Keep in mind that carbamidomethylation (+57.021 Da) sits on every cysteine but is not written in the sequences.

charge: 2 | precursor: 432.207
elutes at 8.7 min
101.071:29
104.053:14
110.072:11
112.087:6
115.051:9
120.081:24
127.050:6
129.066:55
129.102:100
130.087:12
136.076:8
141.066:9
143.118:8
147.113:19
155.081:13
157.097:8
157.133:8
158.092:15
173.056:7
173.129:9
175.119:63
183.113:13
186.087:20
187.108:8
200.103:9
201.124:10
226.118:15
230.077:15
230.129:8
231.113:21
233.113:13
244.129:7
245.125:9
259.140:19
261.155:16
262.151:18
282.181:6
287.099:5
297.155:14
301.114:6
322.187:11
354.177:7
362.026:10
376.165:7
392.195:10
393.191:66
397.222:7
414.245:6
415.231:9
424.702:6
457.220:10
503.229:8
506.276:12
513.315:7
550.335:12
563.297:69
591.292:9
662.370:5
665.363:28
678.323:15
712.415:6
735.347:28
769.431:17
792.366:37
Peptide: AGGDGIMSR
Confidence: secure, 99%
Theoretical neutral mass: 862.3967 Da
Bond coverage: 8 of 8
Stretches of unproven order: none
What each peak is:
101.071,a2
104.053,imm M
112.087,imm R-NH3
115.051,internal GG
129.066,b2
158.092,a3
173.056,internal GD
175.119,y1
186.087,b3
230.077,internal GGD
245.125,y2-NH3
262.151,y2
287.099,internal GGDG
301.114,b4
376.165,y3-NH3
393.191,y3
506.276,y4
563.297,y5
678.323,y6
735.347,y7
792.366,y8

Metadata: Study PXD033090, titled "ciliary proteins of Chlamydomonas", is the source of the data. The biological source of the sample is Chlamydomonas reinhardtii. Experimental condition: strain: 21gr (CC-1690, mt+); genotype: wild type; material: cilia. The protein sample was treated with trypsin for digestion. Spectra were acquired by HCD fragmentation; the instrument was Q Exactive HF.